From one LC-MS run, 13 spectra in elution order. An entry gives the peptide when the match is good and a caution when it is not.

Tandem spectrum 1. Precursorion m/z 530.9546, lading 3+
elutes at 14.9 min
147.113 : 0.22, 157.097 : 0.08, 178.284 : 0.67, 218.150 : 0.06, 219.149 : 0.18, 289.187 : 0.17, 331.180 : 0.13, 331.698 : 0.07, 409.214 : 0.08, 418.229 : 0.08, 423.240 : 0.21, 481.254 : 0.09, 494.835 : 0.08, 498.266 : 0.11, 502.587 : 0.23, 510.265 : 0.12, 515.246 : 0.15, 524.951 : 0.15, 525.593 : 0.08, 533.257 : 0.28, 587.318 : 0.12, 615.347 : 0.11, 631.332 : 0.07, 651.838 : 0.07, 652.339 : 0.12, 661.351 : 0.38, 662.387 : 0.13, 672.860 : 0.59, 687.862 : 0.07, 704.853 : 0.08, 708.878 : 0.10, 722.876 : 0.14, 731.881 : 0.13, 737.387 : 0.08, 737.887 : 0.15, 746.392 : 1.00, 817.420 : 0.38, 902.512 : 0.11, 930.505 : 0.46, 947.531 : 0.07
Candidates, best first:
1. VFDRVEALKDEAAK | 99%
Annotation:
| m/z | ion |
|---|---|
| 147.113 | y1 |
| 218.150 | y2 |
| 289.187 | y3 |
| 418.229 | y4 |
| 533.257 | y5 |
| 661.351 | y6 |
| 331.180 | y6^2 |
| 423.240 | y8^2 |
| 615.347 | y11^2 |
| 672.860 | y12^2 |
| 817.420 | b7 |
| 409.214 | b7^2 |
| 930.505 | b8 |
| 587.318 | b10^2 |
| 651.838 | b11^2 |
| 722.876 | b13^2 |
| 515.246 | y5-18 |
| 737.387 | y13-18^2 |
| 737.887 | y13-17^2 |
| 219.149 | a2 |
| 902.512 | a8 |
| 524.951 | prec-18^3 |

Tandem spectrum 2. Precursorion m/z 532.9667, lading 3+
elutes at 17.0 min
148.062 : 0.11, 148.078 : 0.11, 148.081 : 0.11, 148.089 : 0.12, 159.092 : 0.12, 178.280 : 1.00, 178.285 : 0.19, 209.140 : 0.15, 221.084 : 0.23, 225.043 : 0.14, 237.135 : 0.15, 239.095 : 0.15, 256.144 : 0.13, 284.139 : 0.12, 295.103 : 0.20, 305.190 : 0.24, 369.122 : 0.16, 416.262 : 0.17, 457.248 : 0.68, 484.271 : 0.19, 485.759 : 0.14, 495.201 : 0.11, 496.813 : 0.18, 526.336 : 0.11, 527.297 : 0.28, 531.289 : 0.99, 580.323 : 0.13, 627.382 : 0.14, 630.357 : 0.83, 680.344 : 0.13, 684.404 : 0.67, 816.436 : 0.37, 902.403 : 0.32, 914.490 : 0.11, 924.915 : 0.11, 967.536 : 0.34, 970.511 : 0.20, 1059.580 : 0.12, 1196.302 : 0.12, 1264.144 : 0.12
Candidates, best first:
1. KIVNATGPWVDQLR | 99%
Annotation:
| m/z | ion |
|---|---|
| 416.262 | y3 |
| 531.289 | y4 |
| 630.357 | y5 |
| 816.436 | y6 |
| 457.248 | y7^2 |
| 970.511 | y8 |
| 485.759 | y8^2 |
| 526.336 | b5 |
| 627.382 | b6 |
| 684.404 | b7 |
| 967.536 | b9 |
| 484.271 | b9^2 |
| 305.190 | b6-18^2 |
| 256.144 | PW-28 internal |
| 284.139 | PW internal |
| 159.092 | imm W |

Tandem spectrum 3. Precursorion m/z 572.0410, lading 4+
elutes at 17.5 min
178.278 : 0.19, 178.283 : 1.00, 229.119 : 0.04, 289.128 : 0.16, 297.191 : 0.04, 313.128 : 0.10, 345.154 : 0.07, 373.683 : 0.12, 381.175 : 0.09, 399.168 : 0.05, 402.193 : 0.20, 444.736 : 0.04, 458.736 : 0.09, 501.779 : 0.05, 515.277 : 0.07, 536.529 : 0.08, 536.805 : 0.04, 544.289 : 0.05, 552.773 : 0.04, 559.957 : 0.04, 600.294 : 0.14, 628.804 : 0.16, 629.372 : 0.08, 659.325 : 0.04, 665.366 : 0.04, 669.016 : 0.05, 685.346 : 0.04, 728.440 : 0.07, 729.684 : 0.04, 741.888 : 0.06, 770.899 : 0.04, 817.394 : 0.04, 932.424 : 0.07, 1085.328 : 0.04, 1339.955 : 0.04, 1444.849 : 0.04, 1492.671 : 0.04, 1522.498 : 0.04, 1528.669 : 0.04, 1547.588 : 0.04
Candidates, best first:
1. SGHDIVHGLIGPGIDASHAFER | 90%
Annotation:
| m/z | ion |
|---|---|
| 659.325 | y5 |
| 817.394 | y7 |
| 932.424 | y8 |
| 600.294 | y11^2 |
| 628.804 | y12^2 |
| 685.346 | y13^2 |
| 741.888 | y14^2 |
| 373.683 | b7^2 |
| 402.193 | b8^2 |
| 458.736 | b9^2 |
| 515.277 | b10^2 |

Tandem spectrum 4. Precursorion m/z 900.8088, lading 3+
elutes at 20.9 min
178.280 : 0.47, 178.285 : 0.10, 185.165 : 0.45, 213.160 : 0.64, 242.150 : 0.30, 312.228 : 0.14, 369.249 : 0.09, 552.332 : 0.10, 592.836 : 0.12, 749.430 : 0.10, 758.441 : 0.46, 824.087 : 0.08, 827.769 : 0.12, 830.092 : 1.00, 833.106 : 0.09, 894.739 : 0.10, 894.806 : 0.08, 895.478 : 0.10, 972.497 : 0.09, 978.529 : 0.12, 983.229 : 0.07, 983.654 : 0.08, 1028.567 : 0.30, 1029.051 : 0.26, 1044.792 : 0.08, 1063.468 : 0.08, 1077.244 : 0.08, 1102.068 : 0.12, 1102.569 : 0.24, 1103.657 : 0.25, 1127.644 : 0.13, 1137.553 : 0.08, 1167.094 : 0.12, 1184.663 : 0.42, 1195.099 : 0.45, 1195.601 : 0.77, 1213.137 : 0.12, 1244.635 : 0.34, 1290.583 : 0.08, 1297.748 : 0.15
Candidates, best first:
1. VIVGEM[+15.9949]TDDSLNIIGVGNVPSEGLKK | 90%
Annotation:
| m/z | ion |
|---|---|
| 758.441 | y7 |
| 1028.567 | y10 |
| 1127.644 | y11 |
| 1184.663 | y12 |
| 592.836 | y12^2 |
| 1297.748 | y13 |
| 1102.068 | y21^2 |
| 1195.099 | y23^2 |
| 1244.635 | y24^2 |
| 830.092 | y24^3 |
| 213.160 | b2 |
| 312.228 | b3 |
| 369.249 | b4 |
| 1063.468 | b10 |
| 1290.583 | b12 |
| 185.165 | a2 |
| 894.806 | prec-18^3 |
| 1102.569 | y21^2 13C |
| 1195.601 | y23^2 13C |

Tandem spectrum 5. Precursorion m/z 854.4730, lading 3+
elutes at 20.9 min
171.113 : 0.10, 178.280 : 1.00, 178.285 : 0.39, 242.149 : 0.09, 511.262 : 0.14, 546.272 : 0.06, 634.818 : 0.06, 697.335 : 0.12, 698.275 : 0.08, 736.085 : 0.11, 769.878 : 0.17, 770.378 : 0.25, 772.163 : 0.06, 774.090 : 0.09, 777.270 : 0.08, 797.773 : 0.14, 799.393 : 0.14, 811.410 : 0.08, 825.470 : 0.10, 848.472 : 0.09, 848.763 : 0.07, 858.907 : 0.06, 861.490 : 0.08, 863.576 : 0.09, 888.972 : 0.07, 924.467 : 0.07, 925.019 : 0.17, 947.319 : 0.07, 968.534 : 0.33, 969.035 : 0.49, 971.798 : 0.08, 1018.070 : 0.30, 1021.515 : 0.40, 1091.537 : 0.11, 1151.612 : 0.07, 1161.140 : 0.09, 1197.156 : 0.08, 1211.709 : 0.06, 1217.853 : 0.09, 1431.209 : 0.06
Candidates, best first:
1. GLADGLVSGAAHSTADTVRPALQIIK | 90%
Annotation:
| m/z | ion |
|---|---|
| 825.470 | y15^2 |
| 925.019 | y18^2 |
| 968.534 | y19^2 |
| 1018.070 | y20^2 |
| 774.090 | y23^3 |
| 797.773 | y24^3 |
| 171.113 | b2 |
| 242.149 | b3 |
| 1151.612 | b24^2 |
| 848.472 | prec-18^3 |
| 969.035 | y19^2 13C |

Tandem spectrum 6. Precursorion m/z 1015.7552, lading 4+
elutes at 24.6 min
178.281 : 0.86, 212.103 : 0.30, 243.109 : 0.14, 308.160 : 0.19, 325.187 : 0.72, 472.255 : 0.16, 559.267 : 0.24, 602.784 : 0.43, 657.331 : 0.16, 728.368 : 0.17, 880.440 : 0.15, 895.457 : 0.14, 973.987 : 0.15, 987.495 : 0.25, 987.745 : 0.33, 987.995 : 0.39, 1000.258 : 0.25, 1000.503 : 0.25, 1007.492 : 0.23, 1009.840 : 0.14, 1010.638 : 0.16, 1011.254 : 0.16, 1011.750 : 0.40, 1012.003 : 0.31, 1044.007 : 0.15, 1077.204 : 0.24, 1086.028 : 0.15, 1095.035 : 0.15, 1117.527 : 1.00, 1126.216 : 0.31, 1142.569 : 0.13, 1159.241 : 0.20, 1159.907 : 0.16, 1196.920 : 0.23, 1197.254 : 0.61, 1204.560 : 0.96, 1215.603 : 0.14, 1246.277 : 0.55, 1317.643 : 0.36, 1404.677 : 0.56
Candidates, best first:
1. NPLFNVM[+15.9949]VTTENPDKEQLTLQNLSISPYEAHQGTSK | 90%
Annotation:
| m/z | ion |
|---|---|
| 657.331 | y6 |
| 728.368 | y7 |
| 1117.527 | y10 |
| 559.267 | y10^2 |
| 1204.560 | y11 |
| 602.784 | y11^2 |
| 1317.643 | y12 |
| 1404.677 | y13 |
| 880.440 | y16^2 |
| 987.495 | y18^2 |
| 895.457 | y24^3 |
| 1196.920 | y32^3 |
| 212.103 | b2 |
| 325.187 | b3 |
| 472.255 | b4 |
| 1044.007 | b18^2 |
| 308.160 | b3-17 |
| 1086.028 | b19-17^2 |
| 1142.569 | b20-17^2 |
| 1011.254 | prec-18^4 |
| 243.109 | QN internal |
| 987.995 | y18^2 13C |
| 1197.254 | y32^3 13C |

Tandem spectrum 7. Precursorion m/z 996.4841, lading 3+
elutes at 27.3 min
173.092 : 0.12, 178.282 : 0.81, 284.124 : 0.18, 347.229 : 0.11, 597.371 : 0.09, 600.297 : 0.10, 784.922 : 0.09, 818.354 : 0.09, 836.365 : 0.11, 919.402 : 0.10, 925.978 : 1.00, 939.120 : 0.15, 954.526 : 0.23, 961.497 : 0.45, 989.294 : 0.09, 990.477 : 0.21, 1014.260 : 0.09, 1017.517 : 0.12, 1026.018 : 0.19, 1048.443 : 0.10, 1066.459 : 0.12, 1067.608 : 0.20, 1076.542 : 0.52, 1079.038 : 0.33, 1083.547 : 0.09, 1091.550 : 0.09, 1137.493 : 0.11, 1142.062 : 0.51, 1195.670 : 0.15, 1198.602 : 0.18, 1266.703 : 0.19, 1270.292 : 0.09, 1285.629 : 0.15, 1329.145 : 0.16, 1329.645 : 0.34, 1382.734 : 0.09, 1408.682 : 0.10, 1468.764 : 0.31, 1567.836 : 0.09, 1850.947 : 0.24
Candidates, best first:
1. TASASC[+71.0371]LMTEAPGEVSDAQLDELHLSIK | 90%
Annotation:
| m/z | ion |
|---|---|
| 347.229 | y3 |
| 597.371 | y5 |
| 954.526 | y8 |
| 1067.608 | y9 |
| 1195.670 | y10 |
| 1266.703 | y11 |
| 1468.764 | y13 |
| 1567.836 | y14 |
| 1850.947 | y17 |
| 925.978 | y17^2 |
| 961.497 | y18^2 |
| 1026.018 | y19^2 |
| 1076.542 | y20^2 |
| 1142.062 | y21^2 |
| 1198.602 | y22^2 |
| 1285.629 | y23^2 |
| 1329.145 | y24^2 |
| 939.120 | y26^3 |
| 173.092 | b2 |
| 836.365 | b8 |
| 1066.459 | b10 |
| 1137.493 | b11 |
| 818.354 | b8-18 |
| 919.402 | b9-18 |
| 1048.443 | b10-18 |
| 990.477 | prec-18^3 |
| 284.124 | PGE internal |
| 1329.645 | y24^2 13C |

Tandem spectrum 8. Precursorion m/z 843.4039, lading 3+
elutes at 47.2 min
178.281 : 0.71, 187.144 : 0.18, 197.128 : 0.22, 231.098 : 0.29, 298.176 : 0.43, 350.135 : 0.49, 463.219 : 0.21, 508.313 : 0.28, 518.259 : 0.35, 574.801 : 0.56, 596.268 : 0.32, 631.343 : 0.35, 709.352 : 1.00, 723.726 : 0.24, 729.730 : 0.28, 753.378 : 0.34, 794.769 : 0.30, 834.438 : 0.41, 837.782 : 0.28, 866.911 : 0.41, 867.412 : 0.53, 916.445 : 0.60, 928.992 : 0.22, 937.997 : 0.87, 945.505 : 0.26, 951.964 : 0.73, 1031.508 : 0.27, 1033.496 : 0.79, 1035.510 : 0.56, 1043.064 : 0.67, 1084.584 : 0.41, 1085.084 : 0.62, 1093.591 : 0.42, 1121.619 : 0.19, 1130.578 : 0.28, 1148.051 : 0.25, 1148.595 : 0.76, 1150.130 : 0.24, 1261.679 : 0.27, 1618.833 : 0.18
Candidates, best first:
1. FSDLYAVEMEAAAVAQVC[+71.0371]HQFK | 90%
Annotation:
| m/z | ion |
|---|---|
| 1031.508 | y8 |
| 1130.578 | y9 |
| 866.911 | y15^2 |
| 916.445 | y16^2 |
| 951.964 | y17^2 |
| 1033.496 | y18^2 |
| 350.135 | b3 |
| 463.219 | b4 |
| 867.412 | y15^2 13C |

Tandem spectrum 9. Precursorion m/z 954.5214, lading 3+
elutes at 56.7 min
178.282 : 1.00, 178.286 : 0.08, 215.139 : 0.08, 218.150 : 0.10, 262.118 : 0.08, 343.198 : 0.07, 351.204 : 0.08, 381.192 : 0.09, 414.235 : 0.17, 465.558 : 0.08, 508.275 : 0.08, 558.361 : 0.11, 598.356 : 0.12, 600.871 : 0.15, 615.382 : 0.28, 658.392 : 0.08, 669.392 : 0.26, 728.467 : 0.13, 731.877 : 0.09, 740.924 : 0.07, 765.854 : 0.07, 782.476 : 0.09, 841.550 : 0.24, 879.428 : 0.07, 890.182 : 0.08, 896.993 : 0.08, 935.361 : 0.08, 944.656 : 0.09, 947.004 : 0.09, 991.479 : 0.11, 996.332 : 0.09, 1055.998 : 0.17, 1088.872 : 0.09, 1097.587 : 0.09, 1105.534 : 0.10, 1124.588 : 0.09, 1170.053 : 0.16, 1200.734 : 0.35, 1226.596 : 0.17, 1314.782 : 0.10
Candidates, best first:
1. TGAIAIAAITSC[+71.0371]TNTSNPYVLIGAGLVAK | 90%
Annotation:
| m/z | ion |
|---|---|
| 218.150 | y2 |
| 558.361 | y6 |
| 615.382 | y7 |
| 728.467 | y8 |
| 841.550 | y9 |
| 1200.734 | y12 |
| 600.871 | y12^2 |
| 1314.782 | y13 |
| 343.198 | b4 |
| 414.235 | b5 |
| 598.356 | b7 |
| 669.392 | b8 |
| 782.476 | b9 |

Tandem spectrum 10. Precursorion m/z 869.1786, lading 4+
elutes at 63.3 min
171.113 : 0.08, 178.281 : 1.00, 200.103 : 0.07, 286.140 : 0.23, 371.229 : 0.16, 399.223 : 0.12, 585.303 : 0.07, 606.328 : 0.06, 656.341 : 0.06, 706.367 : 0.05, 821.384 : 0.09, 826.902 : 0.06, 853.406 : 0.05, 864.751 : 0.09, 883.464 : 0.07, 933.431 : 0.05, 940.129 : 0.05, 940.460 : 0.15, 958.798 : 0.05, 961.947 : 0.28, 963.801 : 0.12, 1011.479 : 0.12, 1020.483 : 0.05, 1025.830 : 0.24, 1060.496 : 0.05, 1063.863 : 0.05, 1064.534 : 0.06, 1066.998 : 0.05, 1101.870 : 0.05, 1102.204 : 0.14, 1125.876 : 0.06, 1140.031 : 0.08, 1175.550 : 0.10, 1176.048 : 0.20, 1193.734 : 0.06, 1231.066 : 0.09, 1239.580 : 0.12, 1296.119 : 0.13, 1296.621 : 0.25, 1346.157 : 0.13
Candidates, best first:
1. VADIWAQVLQAEQVGAYDHFFDIGGHSLAGMK | 90%
Annotation:
| m/z | ion |
|---|---|
| 606.328 | y6 |
| 933.431 | y17^2 |
| 961.947 | y18^2 |
| 1011.479 | y19^2 |
| 1140.031 | y21^2 |
| 1175.550 | y22^2 |
| 1239.580 | y23^2 |
| 1296.119 | y24^2 |
| 940.129 | y26^3 |
| 963.801 | y27^3 |
| 1025.830 | y28^3 |
| 1101.870 | y30^3 |
| 171.113 | b2 |
| 286.140 | b3 |
| 399.223 | b4 |
| 585.303 | b5 |
| 656.341 | b6 |
| 883.464 | b8 |
| 1066.998 | y20-17^2 |
| 1231.066 | y23-17^2 |
| 371.229 | a4 |
| 200.103 | AQ internal |
| 940.460 | y26^3 13C |
| 1102.204 | y30^3 13C |
| 1176.048 | y22^2 13C |
| 1296.621 | y24^2 13C |

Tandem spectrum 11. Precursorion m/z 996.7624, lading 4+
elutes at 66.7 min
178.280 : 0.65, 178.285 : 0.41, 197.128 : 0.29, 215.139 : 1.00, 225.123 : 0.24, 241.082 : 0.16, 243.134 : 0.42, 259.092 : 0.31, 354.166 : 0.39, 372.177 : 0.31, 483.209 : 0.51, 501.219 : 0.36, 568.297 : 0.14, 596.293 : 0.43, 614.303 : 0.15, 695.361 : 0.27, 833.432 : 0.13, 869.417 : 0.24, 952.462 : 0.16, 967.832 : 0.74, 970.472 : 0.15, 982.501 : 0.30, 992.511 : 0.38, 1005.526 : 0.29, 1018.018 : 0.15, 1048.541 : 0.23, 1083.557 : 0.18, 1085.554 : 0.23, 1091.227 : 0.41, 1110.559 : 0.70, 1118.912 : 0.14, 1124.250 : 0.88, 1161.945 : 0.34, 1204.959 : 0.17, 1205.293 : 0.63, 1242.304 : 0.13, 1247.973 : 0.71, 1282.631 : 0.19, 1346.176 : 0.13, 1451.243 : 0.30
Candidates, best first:
1. EIEEIVQELPLKDEVGQALLGHQNDYYQMLELVK | 90%
Annotation:
| m/z | ion |
|---|---|
| 869.417 | y14^2 |
| 982.501 | y16^2 |
| 1018.018 | y17^2 |
| 1110.559 | y19^2 |
| 1346.176 | y23^2 |
| 1451.243 | y25^2 |
| 967.832 | y25^3 |
| 1005.526 | y26^3 |
| 1048.541 | y27^3 |
| 1091.227 | y28^3 |
| 1124.250 | y29^3 |
| 1161.945 | y30^3 |
| 1204.959 | y31^3 |
| 1247.973 | y32^3 |
| 243.134 | b2 |
| 372.177 | b3 |
| 501.219 | b4 |
| 614.303 | b5 |
| 970.472 | b8 |
| 1083.557 | b9 |
| 833.432 | b14^2 |
| 225.123 | b2-18 |
| 354.166 | b3-18 |
| 483.209 | b4-18 |
| 596.293 | b5-18 |
| 695.361 | b6-18 |
| 952.462 | b8-18 |
| 215.139 | a2 |
| 992.511 | prec-17^4 |
| 241.082 | EE-18 internal |
| 259.092 | EE internal |
| 1205.293 | y31^3 13C |

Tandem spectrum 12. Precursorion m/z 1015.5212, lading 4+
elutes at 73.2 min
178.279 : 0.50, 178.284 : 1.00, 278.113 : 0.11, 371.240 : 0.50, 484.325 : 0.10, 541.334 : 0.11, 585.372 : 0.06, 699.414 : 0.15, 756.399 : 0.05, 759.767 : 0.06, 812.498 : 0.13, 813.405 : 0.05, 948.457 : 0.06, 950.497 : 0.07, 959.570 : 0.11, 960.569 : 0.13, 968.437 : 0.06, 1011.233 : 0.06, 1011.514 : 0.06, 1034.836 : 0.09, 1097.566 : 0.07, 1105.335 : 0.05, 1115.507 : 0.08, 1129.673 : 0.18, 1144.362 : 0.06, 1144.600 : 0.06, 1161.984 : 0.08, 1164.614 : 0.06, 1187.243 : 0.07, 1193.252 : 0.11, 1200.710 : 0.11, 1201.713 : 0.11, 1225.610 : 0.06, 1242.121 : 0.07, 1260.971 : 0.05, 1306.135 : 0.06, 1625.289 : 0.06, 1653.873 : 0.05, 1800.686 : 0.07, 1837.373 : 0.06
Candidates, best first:
1. YNFTDDVIFGTVVSGRPSEINGIETM[+15.9949]AGLFINTIPVR | 90%
Annotation:
| m/z | ion |
|---|---|
| 371.240 | y3 |
| 484.325 | y4 |
| 585.372 | y5 |
| 699.414 | y6 |
| 812.498 | y7 |
| 959.570 | y8 |
| 1129.673 | y10 |
| 1200.710 | y11 |
| 1144.600 | y21^2 |
| 278.113 | b2 |
| 968.437 | b8 |
| 1115.507 | b9 |
| 1306.135 | b24^2 |
| 1201.713 | y11 13C |

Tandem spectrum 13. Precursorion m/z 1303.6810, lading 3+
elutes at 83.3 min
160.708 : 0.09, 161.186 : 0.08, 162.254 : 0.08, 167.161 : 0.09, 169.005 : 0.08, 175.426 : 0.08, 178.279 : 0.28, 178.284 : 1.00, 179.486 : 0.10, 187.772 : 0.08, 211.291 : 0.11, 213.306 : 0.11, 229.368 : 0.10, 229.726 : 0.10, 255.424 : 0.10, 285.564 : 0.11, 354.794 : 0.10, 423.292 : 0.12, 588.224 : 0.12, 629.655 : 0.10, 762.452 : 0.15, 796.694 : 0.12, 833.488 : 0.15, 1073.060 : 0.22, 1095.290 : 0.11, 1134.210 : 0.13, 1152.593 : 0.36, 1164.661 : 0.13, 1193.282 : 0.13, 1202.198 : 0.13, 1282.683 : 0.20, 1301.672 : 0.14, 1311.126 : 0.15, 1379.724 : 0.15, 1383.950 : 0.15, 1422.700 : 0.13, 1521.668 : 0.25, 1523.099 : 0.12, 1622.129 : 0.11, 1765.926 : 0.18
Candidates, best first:
1. VIALDLHAPQIQGFFDIPIDHLM[+15.9949]GVPILGEYFEGK | 60%
2. another sequence or form | 40%
Annotation:
| m/z | ion |
|---|---|
| 1152.593 | y10 |
| 762.452 | b7 |
| 833.488 | b8 |
| 1765.926 | b16 |

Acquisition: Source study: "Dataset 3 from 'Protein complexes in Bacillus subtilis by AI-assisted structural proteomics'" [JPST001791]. This sample is of Bacillus subtilis subsp. subtilis str. 168 origin. Cells crosslinked in suspension with DSSO, lysed; soluble proteome fractionated by protein SEC into pools; tryptic digestion; crosslinked peptides enriched by SCX and separated by peptide SEC; Orbitrap Fusion Lumos or Q Exactive HF LC-MS/MS. The sample: strain: 168; material: cells, soluble proteome; treatment: in-cell crosslinking with DSSO; extract: crosslinked peptides enriched by cation exchange and size exclusion chromatography. The proteins underwent trypsin digestion. Measurements were performed with Orbitrap Fusion Lumos as the instrument.